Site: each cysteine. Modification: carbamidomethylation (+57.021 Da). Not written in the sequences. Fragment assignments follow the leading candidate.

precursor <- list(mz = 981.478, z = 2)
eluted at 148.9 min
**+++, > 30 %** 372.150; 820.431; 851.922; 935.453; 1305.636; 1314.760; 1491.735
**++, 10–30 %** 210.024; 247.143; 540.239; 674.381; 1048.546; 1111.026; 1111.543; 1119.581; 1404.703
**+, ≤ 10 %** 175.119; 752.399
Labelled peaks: 1305.636 y13, 1491.735 y15, 935.453 y9, 372.150 b4, 820.431 y8, 1048.546 y10, 540.239 b6-H2O, 1404.703 y14, 1119.581 y11, 175.119 y1
Top hit: DAQGVSVGEALN[+0.9840]SIGYAGPR
Reliability: 0.90
Lower-ranked matches: nothing close
Modified residues: deamidation on N12
Formula: C83H132N24O31
Matched intensity: 60%
Bonds covered: 9 of 19
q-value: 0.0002
Order taken from the database: D1-G4, G8-E9, S13-P19

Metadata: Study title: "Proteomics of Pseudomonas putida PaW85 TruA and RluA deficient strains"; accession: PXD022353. The biological source of the sample is Pseudomonas putida KT2440. Cells grown in M9 glucose + casamino acids to mid-log (OD580 ~1.0); whole-cell proteome trypsin digested; label-free LC-MS/MS on Agilent 1200 nanoLC with LTQ Orbitrap XL; MaxQuant/Perseus quantification. Experimental condition: strain: PaW85 (KT2440 isogenic); material: whole cells; genotype: rluA deletion; medium: M9 glucose + casamino acids; time: mid-log phase. Protein digestion was performed with trypsin. The spectra were recorded on LTQ Orbitrap XL.